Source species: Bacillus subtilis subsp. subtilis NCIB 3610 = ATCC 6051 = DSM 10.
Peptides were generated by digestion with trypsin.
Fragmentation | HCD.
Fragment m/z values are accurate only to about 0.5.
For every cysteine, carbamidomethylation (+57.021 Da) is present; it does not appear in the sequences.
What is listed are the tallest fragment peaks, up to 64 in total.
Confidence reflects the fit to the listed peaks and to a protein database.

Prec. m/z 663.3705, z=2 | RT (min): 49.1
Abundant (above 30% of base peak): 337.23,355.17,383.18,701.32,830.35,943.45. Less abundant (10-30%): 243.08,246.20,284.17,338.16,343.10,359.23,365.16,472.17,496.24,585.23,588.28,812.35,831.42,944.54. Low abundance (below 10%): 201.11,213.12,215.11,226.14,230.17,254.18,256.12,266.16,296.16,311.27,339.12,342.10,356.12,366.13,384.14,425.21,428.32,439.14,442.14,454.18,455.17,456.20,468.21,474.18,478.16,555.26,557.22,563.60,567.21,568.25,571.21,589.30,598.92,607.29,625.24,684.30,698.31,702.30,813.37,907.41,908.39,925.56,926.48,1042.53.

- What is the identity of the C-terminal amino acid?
  Lysine, symbol K.

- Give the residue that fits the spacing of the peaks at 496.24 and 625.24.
  The gap equals 129.00 and corresponds to glutamate (E), which has a residue mass of 129.04.

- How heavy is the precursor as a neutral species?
  The expression (m/z − 1.00728) × 2 evaluates to 1324.726 Da.

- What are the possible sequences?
  1) EAT[Dehydrated]VLELNDLVK | 90%

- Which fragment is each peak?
  246.20 y2, 359.23 y3, 474.18 y4, 588.28 y5, 701.32 y6, 830.35 y7, 943.45 y8, 472.17 y8 2+, 1042.53 y9, 598.92 y11 2+, 201.11 b2, 284.17 b3, 383.18 b4, 496.24 b5, 625.24 b6, 456.20 y4-H2O, 571.21 y5-NH3, 684.30 y6-NH3, 812.35 y7-H2O, 925.56 y8-H2O, 266.16 b3-H2O, 365.16 b4-H2O, 478.16 b5-H2O, 607.29 b6-H2O, 256.12 a3, 355.17 a4, 468.21 a5, 384.14 b4 13C, 589.30 y5 13C, 702.30 y6 13C, 831.42 y7 13C, 944.54 y8 13C